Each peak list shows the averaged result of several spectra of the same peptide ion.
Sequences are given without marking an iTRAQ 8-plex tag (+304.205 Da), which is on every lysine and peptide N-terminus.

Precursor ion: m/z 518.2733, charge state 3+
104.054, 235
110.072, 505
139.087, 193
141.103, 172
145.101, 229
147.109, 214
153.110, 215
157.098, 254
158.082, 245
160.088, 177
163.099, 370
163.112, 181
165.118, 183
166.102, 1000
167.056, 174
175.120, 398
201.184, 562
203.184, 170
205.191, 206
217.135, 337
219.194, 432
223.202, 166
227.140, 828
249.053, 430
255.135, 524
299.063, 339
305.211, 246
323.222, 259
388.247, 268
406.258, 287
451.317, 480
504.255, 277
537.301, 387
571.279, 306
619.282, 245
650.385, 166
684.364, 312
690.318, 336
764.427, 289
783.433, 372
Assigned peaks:
m/z 175.12: y1 +R
m/z 504.26: y5
m/z 619.28: y6 +D
m/z 690.32: y7 +A
m/z 406.26: b1 +T
m/z 537.30: b2 +M
m/z 650.39: b3 +L
m/z 764.43: b4 +N
m/z 104.05: M immonium
m/z 305.21: tag ion
Peptide matches:
  TMLNVADNSGAR (99%)
Modified residues: only the fixed ones
Elemental formula: C56[13C]7H109N20[15N]O22S
Calculated mass: 1551.7982 Da
Explained intensity: 22%
Bonds covered: 8 of 11
From protein: Large ribosomal subunit protein uL14 (rplN, P0ADY3)
Protein's organism: Escherichia coli
Residues the ladder does not order: N8-A11

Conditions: Origin (species): Escherichia coli. Fragmentation method: HCD.